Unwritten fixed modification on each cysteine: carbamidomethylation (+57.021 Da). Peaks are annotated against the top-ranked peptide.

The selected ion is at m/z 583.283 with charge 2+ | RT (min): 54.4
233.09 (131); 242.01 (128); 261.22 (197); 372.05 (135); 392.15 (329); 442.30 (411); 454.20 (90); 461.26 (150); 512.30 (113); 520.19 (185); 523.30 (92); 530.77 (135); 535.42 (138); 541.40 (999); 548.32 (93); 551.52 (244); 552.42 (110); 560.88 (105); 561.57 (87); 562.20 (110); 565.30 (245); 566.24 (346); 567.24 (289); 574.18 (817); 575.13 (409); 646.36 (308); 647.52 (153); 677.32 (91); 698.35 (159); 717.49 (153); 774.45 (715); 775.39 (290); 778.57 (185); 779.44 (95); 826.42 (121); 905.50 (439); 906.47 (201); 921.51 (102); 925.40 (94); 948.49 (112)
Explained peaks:
mz,ion
574.18,p-H2O 2+
774.45,y8
905.50,y9
392.15,b3
646.36,y6
775.39,y8 M+1
906.47,y9 M+1
261.22,b2
520.19,b5
717.49,y7
647.52,y6 M+1
233.09,a2
Leading candidate: M[+15.9949]LMGAGDEVVK
Probability correct: 75%
Alternative assignments: MLM[+15.9949]GAGDEVVK 15%

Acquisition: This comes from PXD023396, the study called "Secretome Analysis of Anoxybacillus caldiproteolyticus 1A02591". The sample was prepared from Thermaerobacillus caldiproteolyticus. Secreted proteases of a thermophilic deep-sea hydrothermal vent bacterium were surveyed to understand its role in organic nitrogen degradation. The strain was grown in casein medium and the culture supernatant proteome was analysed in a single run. Sample conditions: strain: 1A02591; material: culture supernatant (secretome); medium: casein medium (0.3% casein, 0.2% yeast extract, artificial seawater, pH 7.5); time: 12 h growth at 55°C; extract: TCA/acetone precipitated proteins, trypsin digest; genome: JAEILW000000000. Proteolysis was carried out with trypsin. Acquisition details: instrument LTQ Orbitrap Elite, fragmentation CID. Fragment tolerance: 0.5 m/z.